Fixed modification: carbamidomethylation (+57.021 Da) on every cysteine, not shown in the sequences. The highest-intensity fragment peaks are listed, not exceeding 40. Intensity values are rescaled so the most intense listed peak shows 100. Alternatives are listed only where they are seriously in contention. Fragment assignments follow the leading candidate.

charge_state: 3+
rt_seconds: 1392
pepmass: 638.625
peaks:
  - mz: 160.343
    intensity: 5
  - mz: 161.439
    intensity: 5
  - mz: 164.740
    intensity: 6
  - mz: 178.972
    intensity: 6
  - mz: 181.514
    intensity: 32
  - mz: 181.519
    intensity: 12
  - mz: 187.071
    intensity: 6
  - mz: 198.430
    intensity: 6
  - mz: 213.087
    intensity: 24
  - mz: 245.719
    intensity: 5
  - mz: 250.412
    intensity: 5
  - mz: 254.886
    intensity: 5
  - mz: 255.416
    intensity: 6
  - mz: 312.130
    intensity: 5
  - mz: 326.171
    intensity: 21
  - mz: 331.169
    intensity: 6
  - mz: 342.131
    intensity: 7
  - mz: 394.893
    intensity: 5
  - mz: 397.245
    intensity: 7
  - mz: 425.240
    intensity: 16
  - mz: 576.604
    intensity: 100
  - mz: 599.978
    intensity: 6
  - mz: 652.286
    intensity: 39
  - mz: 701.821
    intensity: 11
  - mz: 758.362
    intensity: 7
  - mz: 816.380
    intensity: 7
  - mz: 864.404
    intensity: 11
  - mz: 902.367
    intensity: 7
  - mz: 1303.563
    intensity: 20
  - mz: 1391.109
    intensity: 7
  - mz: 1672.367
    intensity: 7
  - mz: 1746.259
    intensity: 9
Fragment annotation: 1303.563 [y12] | 652.286 [y12^2+] | 701.821 [y13^2+ +V] | 758.362 [y14^2+ +L] | 864.404 [y16^2+ +PD] | 576.604 [y16^3+] | 187.071 [b2 +AD] | 816.380 [y8-NH3] | 326.171 [int PDL] | 342.131 [int PDE] | 425.240 [int PDLV]
Peptide call: ADPDLVPDEEEEGEGGKK
ID confidence: tentative, 60%

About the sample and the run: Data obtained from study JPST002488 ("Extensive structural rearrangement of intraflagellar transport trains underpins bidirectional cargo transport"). The origin of the sample is Chlamydomonas reinhardtii. Deciliated cilia cross-linked in situ with 1 mM DSSO, acetone precipitated, reduced, alkylated, digested with trypsin/LysC, C18 desalted, fractionated by Superdex 30 size exclusion chromatography; Orbitrap Eclipse LC-MS with FAIMS at several compensation voltages. Protein cleavage by trypsin. Spectrometer: Orbitrap Eclipse.